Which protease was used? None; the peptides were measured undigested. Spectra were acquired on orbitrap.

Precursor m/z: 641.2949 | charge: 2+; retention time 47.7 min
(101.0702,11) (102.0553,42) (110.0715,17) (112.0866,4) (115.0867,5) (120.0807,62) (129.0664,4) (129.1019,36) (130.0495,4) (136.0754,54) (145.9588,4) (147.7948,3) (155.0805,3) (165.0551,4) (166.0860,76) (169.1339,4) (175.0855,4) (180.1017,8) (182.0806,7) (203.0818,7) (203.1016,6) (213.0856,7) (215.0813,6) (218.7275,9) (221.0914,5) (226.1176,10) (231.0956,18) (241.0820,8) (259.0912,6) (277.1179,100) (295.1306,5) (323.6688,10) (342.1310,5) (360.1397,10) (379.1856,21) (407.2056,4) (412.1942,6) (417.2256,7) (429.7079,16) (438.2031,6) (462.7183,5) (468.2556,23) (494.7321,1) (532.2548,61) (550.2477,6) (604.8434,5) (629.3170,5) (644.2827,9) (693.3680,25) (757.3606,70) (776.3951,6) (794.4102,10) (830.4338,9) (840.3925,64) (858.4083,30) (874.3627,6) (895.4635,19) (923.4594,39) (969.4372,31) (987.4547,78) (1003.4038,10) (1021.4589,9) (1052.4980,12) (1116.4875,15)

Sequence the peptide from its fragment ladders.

Converting the precursor at m/z 641.2949 (2+) to neutral mass gives 1280.575 Da.

y-ion ladder, read starting at the C-terminus, from H2O plus a proton (19.018):
y1 166.0860: +147.0682 = F
y2 295.1306: +129.0446 = E
y(n) 1021.4589: +726.3283 = a gap that this step does not resolve
Delta mass, final y ion to intact peptide (MH+): 260.12 = a gap consistent with L/I + M(+15.99), or P + Y

b-ion series, N-terminus onward, starting at 1.007 (a proton):
b(n) 417.2256: +416.2183 = a gap that this step does not resolve
b(n) 532.2548: +115.0292 = D
b(n) 629.3170: +97.0622 = P
b(n) 757.3606: +128.0436 = Q
b(n) 858.4083: +101.0477 = T
b(n) 987.4547: +129.0464 = E
b(n) 1116.4875: +129.0328 = E
Mass difference, last b ion to MH+ minus H2O: 147.08 = F

Joining the ladders at b 417.2256 and y 1021.4589: 156.09 = R

Putting the steps together: [gap 260.12]RDPQTEEF. This is not a full sequence.

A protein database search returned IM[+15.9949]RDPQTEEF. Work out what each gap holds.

The gap of 260.12 is IM[+15.9949], calculated 260.119.
The peptide's calculated mass is 1280.571 Da.

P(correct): 0.99
Assigned peaks: 166.09 y1, 295.13 y2, 1021.46 y8, 417.23 b3, 532.25 b4, 629.32 b5, 757.36 b6, 379.19 b6^2, 858.41 b7, 429.71 b7^2, 987.45 b8, 1116.49 b9, 277.12 y2-18, 468.26 b4-64, 693.37 b6-64, 794.41 b7-64, 840.39 b7-18, 923.46 b8-64, 969.44 b8-18, 1052.50 b9-64, 550.25 b9-17^2, 203.10 internal TE-28, 213.09 internal DP, 226.12 internal PQ, 231.10 internal TE, 241.08 internal EE-18, 259.09 internal EE, 342.13 internal TEE-18, 360.14 internal TEE, 101.07 immonium Q, 102.06 immonium E, 112.09 immonium R-17, 120.08 immonium F